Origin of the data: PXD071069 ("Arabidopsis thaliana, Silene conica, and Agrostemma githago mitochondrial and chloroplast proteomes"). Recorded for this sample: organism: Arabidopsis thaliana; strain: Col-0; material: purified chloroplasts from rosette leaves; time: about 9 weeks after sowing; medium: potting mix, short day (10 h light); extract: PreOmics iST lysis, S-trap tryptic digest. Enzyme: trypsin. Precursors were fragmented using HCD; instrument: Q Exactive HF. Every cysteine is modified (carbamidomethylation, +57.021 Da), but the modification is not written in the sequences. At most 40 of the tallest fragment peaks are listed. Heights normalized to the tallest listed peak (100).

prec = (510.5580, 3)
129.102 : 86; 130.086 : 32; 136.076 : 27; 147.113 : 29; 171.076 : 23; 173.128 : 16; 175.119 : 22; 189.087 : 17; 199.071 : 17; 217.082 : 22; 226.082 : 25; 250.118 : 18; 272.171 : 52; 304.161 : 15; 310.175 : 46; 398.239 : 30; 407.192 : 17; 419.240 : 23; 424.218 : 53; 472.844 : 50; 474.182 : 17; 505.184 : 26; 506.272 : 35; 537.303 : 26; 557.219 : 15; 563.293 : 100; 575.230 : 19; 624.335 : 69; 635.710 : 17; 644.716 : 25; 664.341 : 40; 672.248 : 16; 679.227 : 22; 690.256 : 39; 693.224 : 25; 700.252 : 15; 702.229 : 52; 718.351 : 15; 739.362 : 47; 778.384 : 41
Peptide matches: {"TDKDDDTDSLNYK": "confident, 99%"}
Mods: none
Formula: C62H96N16O29
Error: -0.5 ppm
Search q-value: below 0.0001
Fragment annotation: y1 (147.113) | y2 (310.175) | y3 (424.218) | y4 (537.303) | y5 (624.335) | y6 (739.362) | b2 (217.082) | b5 (575.230) | b6 (690.256) | y1-H2O (129.102) | y1-NH3 (130.086) | y3-NH3 (407.192) | y5-NH3(2+) (304.161) | b2-H2O (199.071) | b5-H2O (557.219) | b6-H2O (672.248) | a2 (189.087) | int DKDD (474.182) | imm Y (136.076)